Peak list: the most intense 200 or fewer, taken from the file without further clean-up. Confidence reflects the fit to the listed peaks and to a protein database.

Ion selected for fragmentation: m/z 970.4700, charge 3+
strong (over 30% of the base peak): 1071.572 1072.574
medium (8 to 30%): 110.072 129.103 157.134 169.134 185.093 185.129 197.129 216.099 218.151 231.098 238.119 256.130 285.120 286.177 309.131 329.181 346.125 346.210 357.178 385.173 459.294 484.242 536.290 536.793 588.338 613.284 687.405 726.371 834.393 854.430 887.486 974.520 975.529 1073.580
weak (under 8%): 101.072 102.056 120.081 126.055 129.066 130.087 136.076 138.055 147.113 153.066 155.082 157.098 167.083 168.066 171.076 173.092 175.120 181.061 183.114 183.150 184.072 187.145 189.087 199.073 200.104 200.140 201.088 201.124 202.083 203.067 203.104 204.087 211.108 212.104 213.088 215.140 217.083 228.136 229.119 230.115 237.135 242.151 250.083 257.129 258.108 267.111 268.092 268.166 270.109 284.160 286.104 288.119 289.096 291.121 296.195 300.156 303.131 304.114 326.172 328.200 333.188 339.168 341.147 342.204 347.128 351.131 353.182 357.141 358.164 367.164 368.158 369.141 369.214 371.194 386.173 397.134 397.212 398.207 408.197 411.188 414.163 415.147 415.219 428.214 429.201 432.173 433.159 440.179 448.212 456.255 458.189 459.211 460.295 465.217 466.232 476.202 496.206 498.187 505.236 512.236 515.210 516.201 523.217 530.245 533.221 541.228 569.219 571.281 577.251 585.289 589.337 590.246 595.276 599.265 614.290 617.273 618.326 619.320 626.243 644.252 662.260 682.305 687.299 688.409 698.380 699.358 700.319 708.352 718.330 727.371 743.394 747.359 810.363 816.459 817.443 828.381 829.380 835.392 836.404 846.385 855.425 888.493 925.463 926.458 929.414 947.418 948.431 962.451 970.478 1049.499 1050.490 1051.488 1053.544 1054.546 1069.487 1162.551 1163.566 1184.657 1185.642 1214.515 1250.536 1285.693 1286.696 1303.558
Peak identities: y1 +K at 147.113 | y2 +A at 218.151 | y3 +Q at 346.210 | y4 +L at 459.294 | y5 +E at 588.338 | y6 +V at 687.405 | y8 +AE at 887.486 | y9 +S at 974.520 | y10 +P at 1071.572 | y10++ at 536.290 | y11 +L at 1184.657 | y12 +T at 1285.693 | b2 +AL at 185.129 | b3 +T at 286.177 | b4 +E at 415.219 | b5 +D at 530.245 | b6 +S at 617.273 | b7 +T at 718.330 | b8 +Q at 846.385 | b12 at 1250.536 | y1-H2O at 129.103 | y1-NH3 at 130.087 | y2-H2O at 200.140 | y2-NH3 at 201.124 | y3-H2O at 328.200 | y3-NH3 at 329.181 | b3-H2O at 268.166 | b4-H2O at 397.212 | b5-H2O at 512.236 | b6-H2O at 599.265 | b7-H2O at 700.319 | b8-H2O at 828.381 | b13-H2O at 1303.558 | a2 at 157.134 | int. TA-H2O at 155.082 | int. PS-CO at 157.098 | int. PS-H2O at 167.083 | int. ST-H2O at 171.076 | int. TA at 173.092 | int. NS-H2O at 184.072 | int. PS at 185.093 | int. LT-CO at 187.145 | int. ST at 189.087 | int. LT-H2O at 197.129 | int. DT-H2O at 199.073 | int. QA at 200.104 | int. AE at 201.088 | int. NS at 202.083 | int. DS at 203.067 | int. TE-CO at 203.104 | int. EV-H2O at 211.108 | int. TQ-H2O at 212.104 | int. TE-H2O at 213.088 | int. LT at 215.140 | int. TN at 216.099 | int. DT at 217.083 | int. EV at 229.119 | int. TQ at 230.115 | int. TE at 231.098 | int. PSA-H2O at 238.119 | int. LQ at 242.151 | int. PSA at 256.130 | int. DTA-H2O at 270.109 | int. TNS-H2O at 285.120 | int. DST-H2O at 286.104 | int. DTA at 288.119 | int. AEV at 300.156 | int. TNS at 303.131 | int. DST at 304.114 | int. VEL at 342.204 | int. TED at 346.125 | int. ELQ-H2O at 353.182 | int. EVE at 358.164 | int. LPSA at 369.214 | int. ELQ at 371.194 | int. PSAE at 385.173 | int. AEVE at 429.201 | int. DSTQ at 432.173 | int. TEDS at 433.159 | int. LTED at 459.211 | int. PSAEV at 484.242 | int. PSAEVE at 613.284 | imm(Q) at 101.072 | imm(E) at 102.056 | int. TED isotope at 347.128 | int. PSAE isotope at 386.173 | y4 isotope at 460.295 | y10++ isotope at 536.793 | y5 isotope at 589.337 | int. PSAEVE isotope at 614.290 | y6 isotope at 688.409 | b8-H2O isotope at 829.380 | y8 isotope at 888.493 | y9 isotope at 975.529 | y10 isotope at 1072.574 | y10 2nd isotope at 1073.580 | y12 isotope at 1286.696
Call: ALTEDSTQTSDTATNSTLPSAEVELQAK with an M+1 precursor (good, 90%)
Modifications: none; Elemental formula: C119H198N32O52; Intensity explained: 66%; Protein: fMet-Leu-Phe receptor (FPR1, P21462); Observed mass: 2908.388 Da (M+1 peak); Order taken from the database: A1-L2, T9-T12, A13-S16, A21-E22

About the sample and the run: The sample was obtained from Homo sapiens. Sample details: material: peripheral blood mononuclear cells; treatment: untreated control; extract: cytoplasmic proteins; method: LC-MS/MS, Q Exactive. Proteins were subjected to digestion with trypsin. The fragments were produced by HCD.